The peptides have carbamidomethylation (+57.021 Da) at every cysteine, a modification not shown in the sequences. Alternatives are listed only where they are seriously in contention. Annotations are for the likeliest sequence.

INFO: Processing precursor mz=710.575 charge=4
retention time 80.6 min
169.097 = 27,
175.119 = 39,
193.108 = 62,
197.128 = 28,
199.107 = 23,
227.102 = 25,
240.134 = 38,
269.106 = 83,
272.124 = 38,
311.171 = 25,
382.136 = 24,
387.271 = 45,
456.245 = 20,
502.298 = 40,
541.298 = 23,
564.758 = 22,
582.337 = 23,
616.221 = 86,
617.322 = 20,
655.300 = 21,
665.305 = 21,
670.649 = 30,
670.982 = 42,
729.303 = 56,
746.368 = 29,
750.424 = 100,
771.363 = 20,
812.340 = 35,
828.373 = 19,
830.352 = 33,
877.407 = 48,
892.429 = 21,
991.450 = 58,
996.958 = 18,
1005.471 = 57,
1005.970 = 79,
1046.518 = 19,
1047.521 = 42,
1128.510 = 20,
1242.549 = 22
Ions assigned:
y1 175.119
y3 387.271
y4 502.298
y5 617.322
y6 746.368
y7 877.407
y8 991.450
y9 1128.510
y9 2+ 564.758
y10 1242.549
y14 2+ 828.373
y15 2+ 892.429
y17 2+ 1005.471
y17 3+ 670.649
b2 269.106
b5 616.221
b6 729.303
b7 830.352
y17-NH3 2+ 996.958
b3-H2O 382.136
b7-H2O 812.340
int. TP 199.107
int. PE 227.102
int. TPEK 456.245
int. PEKDGQ 655.300
y17 3+ iso1 670.982
y17 2+ iso1 1005.970
Proposed peptide: HMMTDLTPEKDGQINHNMEDDVIR
ID confidence: very strong
Mods: none; Formula: C116H187N35O42S3; Monoisotopic mass: 2838.2735 Da; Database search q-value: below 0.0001; From protein: NAD(P) transhydrogenase subunit alpha (pntA, Q5LPM8); Location: 338-361; Species: Ruegeria pomeroyi

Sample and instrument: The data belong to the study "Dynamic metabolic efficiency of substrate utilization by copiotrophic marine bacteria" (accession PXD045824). Species in the dataset: Alteromonas macleodii and Ruegeria pomeroyi DSS-3. Sample details: strain: DSS-3; material: cells; medium: acetate. Digestion: trypsin. Note that the instrument was Orbitrap Fusion.